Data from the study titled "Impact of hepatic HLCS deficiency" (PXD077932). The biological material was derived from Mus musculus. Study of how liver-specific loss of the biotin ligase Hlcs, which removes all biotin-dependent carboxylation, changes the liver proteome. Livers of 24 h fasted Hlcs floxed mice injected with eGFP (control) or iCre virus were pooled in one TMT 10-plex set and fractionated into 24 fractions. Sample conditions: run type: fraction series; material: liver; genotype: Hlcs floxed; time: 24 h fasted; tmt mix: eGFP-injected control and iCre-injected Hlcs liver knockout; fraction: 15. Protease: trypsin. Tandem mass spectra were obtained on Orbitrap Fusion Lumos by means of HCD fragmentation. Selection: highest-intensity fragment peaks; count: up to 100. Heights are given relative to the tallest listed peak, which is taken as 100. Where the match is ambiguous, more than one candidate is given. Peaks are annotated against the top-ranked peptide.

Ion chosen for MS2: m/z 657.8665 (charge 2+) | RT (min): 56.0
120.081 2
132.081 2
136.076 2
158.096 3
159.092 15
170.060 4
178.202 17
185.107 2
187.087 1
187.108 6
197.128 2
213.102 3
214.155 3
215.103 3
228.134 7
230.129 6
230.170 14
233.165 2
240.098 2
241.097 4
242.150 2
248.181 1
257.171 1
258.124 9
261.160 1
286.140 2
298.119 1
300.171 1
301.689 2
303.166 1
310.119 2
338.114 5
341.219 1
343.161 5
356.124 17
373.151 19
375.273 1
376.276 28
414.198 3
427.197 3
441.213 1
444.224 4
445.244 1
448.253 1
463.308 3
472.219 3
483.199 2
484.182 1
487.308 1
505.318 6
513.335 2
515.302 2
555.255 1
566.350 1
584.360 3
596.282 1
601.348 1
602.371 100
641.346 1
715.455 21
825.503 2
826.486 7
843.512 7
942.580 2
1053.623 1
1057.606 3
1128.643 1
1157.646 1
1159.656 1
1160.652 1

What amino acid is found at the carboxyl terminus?
Residue: lysine (K).

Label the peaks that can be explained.
y1 (376.276), y2 (505.318), y3 (602.371), y4 (715.455), y5 (843.512), y6 (942.580), y7 (1057.606), y8 (1128.643), b2 (258.124), b3 (373.151), b4 (472.219), y2-H2O (487.308), y3-H2O (584.360), y5-H2O (825.503), y5-NH3 (826.486), a2 (230.129), a4 (444.224), internal DV-CO (187.108), internal QL-CO (214.155), internal DV (215.103), internal VQ (228.134), internal QL (242.150), internal ADV (286.140), internal VQL (341.219), internal DVQ (343.161), internal ADVQ (414.198), imm. W (159.092), tag ion (230.170)

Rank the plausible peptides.
WADVQLPEK[TMT6plex] (confidence 99%)

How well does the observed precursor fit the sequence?
Theoretical m/z 657.8664; mass error +0.2 ppm.

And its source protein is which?
Putative helicase MOV-10 (Mov10, P23249), residues 82 to 90.

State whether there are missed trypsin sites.
None were missed.

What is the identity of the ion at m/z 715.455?
m/z 715.455 is labelled y4, which refers to the last 4 residues (LPEK), charge 1+.